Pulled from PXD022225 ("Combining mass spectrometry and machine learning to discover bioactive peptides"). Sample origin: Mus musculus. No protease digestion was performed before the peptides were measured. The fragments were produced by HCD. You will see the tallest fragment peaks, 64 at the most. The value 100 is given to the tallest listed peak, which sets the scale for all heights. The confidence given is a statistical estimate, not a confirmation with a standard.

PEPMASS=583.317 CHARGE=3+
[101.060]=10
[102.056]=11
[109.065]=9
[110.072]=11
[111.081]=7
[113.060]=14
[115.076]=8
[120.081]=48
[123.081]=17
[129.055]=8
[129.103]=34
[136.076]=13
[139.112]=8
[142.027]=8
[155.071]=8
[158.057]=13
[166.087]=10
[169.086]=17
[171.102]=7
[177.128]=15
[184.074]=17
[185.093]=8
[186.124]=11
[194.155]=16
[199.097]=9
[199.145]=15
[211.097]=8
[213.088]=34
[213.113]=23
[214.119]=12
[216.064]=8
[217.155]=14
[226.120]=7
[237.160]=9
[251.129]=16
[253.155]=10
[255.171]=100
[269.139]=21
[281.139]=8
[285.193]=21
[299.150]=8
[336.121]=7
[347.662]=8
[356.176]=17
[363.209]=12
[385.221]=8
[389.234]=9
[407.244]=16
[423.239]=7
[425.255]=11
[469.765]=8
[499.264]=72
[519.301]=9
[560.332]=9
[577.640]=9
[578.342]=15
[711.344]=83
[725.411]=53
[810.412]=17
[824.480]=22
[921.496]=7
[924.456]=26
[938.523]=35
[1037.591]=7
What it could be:
  RDLNPDVNVFQRKF | 99%
Modifications: none; Elemental formula: C78H122N24O22; Theoretical neutral mass: 1746.9166 Da; Share of listed intensity explained: 48%; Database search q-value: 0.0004; Source protein: V-type proton ATPase 116 kDa subunit a 1 (Atp6v0a1, Q9Z1G4); Protein positions: 38-51; Taxon: Mus musculus; Stretches of unproven order: R1-L3, P5-D6, Q11-K13
Assignments:
ion	m/z
immonium F	120.081
y1	166.087
int(PD-CO)	185.093
int(VN-CO)	186.124
int(PD)	213.088
int(VN)	214.119
b6-NH3²⁺	347.662
b6²⁺	356.176
y5²⁺	363.209
b3	385.221
y7²⁺	469.765
b4	499.264
y8²⁺	519.301
y4-H2O	560.332
p-NH3³⁺	577.640
y4	578.342
b6	711.344
y5	725.411
b7	810.412
y6	824.480
y7-NH3	921.496
b8	924.456
y7	938.523
y8	1037.591